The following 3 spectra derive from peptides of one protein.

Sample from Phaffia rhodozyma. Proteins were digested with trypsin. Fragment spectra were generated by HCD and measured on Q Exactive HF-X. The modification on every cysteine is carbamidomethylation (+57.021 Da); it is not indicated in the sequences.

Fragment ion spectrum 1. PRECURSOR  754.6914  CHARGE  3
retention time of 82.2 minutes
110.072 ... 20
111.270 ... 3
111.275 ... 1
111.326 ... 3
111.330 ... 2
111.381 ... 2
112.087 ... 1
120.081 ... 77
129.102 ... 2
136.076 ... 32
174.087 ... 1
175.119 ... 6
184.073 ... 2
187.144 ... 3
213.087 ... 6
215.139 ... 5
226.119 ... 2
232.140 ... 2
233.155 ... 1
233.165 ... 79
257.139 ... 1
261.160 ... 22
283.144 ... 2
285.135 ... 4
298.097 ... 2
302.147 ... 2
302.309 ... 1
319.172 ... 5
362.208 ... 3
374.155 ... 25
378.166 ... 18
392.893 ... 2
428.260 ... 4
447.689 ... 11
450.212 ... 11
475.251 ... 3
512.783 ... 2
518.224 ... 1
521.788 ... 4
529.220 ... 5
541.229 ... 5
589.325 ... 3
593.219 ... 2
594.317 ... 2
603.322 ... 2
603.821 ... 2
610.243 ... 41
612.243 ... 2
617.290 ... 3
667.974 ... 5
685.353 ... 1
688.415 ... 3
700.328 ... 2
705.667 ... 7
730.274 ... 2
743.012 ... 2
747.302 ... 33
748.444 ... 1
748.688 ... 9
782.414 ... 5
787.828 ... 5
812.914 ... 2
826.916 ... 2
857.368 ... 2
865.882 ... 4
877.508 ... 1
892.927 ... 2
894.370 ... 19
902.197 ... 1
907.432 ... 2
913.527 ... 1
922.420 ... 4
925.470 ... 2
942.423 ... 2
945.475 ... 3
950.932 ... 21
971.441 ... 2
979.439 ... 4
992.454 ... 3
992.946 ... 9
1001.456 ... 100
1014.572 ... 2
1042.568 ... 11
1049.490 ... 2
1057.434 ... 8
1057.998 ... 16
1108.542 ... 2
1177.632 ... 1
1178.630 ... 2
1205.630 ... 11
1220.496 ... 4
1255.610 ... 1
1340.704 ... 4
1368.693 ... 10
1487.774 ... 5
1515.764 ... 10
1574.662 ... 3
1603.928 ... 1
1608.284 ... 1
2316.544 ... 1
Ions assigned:
175.119: y1
232.140: y2
319.172: y3
450.212: y4
610.243: y5
747.302: y6
374.155: y6^2
894.370: y7
447.689: y7^2
1057.434: y8
529.220: y8^2
1220.496: y9
1574.662: y12
787.828: y12^2
865.882: y13^2
922.420: y14^2
950.932: y15^2
1001.456: y16^2
667.974: y16^3
1057.998: y17^2
705.667: y17^3
261.160: b2
362.208: b3
688.415: b6
913.527: b8
1042.568: b9
521.788: b9^2
1205.630: b10
603.322: b10^2
1368.693: b11
1515.764: b12
826.916: b13^2
302.147: y3-NH3
593.219: y5-NH3
730.274: y6-NH3
857.368: y13-NH3^2
942.423: y15-NH3^2
992.454: y16-H2O^2
992.946: y16-NH3^2
1049.490: y17-NH3^2
512.783: b9-H2O^2
594.317: b10-H2O^2
233.165: a2
1014.572: a9
1177.632: a10
1340.704: a11
1487.774: a12
748.688: precursor-H2O^3
187.144: internal LT-CO
215.139: internal LT
226.119: internal PQ
257.139: internal FH-CO
285.135: internal FH
298.097: internal HC
428.260: internal TGIR
518.224: internal PQEY
110.072: Imm-H
112.087: Imm-R-NH3
120.081: Imm-F
136.076: Imm-Y
603.821: b10^2 13C
Call: FLTGIRPQEYYFHCMSGR (high)

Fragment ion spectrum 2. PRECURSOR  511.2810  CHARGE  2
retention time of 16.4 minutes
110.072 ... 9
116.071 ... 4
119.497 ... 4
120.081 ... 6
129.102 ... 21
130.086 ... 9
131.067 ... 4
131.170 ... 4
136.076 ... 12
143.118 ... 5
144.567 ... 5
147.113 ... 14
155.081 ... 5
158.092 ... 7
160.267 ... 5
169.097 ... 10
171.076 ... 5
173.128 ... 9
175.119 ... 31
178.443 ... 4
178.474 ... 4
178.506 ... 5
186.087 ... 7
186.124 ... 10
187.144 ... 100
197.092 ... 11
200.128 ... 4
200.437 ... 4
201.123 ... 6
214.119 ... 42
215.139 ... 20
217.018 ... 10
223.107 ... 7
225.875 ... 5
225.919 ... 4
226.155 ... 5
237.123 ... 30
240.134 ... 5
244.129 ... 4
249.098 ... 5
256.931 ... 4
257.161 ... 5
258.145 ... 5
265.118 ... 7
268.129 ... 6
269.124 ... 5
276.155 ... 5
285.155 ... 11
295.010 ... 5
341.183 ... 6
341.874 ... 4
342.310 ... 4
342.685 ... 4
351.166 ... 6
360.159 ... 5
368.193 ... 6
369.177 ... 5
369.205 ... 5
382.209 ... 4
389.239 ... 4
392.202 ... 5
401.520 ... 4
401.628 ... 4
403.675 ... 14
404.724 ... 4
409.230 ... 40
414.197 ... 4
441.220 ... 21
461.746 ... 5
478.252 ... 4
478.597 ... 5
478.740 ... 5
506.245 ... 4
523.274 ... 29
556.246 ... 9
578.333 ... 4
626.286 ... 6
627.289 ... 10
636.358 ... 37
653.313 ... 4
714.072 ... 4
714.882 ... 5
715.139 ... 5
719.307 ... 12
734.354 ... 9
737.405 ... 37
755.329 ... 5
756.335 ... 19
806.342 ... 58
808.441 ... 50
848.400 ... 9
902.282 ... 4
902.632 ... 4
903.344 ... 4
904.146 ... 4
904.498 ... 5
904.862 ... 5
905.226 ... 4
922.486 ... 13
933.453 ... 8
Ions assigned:
175.119: y1
409.230: y3
523.274: y4
636.358: y5
737.405: y6
369.205: y6^2
808.441: y7
404.724: y7^2
922.486: y8
461.746: y8^2
214.119: b2
285.155: b3
158.092: y1-NH3
392.202: y3-NH3
506.245: y4-NH3
197.092: b2-NH3
268.129: b3-NH3
368.193: b4-H2O
369.177: b4-NH3
186.124: a2
257.161: a3
110.072: Imm-H
Call: VNATLNPHR (high)

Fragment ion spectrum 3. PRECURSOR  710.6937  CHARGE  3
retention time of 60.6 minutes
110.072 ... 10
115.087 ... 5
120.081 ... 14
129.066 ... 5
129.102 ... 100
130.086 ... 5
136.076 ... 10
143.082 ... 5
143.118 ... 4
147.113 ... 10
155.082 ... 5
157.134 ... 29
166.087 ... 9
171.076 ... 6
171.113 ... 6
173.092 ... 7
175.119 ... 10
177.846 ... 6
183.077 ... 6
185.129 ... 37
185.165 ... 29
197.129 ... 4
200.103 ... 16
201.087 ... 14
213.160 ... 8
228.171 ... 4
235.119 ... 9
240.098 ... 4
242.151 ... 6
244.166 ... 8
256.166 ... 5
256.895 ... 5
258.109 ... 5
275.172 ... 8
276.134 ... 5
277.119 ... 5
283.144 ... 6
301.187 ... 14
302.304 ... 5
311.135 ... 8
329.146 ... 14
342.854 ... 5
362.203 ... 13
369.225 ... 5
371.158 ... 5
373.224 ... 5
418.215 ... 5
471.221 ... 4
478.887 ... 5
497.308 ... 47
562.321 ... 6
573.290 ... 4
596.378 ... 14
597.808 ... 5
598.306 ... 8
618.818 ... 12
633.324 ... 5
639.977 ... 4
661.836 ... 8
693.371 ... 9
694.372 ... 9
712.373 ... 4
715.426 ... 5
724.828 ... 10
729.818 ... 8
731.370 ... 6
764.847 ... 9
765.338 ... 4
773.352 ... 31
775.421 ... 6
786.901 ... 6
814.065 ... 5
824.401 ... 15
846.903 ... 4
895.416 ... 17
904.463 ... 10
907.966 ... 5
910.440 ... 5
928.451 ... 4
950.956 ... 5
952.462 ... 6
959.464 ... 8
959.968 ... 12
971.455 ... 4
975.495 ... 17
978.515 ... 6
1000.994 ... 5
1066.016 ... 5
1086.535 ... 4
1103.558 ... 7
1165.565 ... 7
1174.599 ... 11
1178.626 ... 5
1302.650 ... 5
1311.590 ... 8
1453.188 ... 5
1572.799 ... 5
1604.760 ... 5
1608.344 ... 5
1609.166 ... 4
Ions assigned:
147.113: y1
275.172: y3
362.203: y4
562.321: y6
824.401: y8
952.462: y9
1311.590: y12
724.828: y13^2
773.352: y14^2
895.416: y16^2
959.464: y17^2
639.977: y17^3
213.160: b2
1178.626: b10
928.451: b16^2
129.102: y1-H2O
130.086: y1-NH3
173.092: y4-NH3^2
764.847: y14-NH3^2
950.956: y17-NH3^2
185.165: a2
373.224: internal KPF
110.072: Imm-H
120.081: Imm-F
959.968: y17^2 13C
Call: LVKPFPHNNMQMMTVSGAK (high)

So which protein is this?
DNA-directed RNA polymerase subunit (A0A0F7SHN3).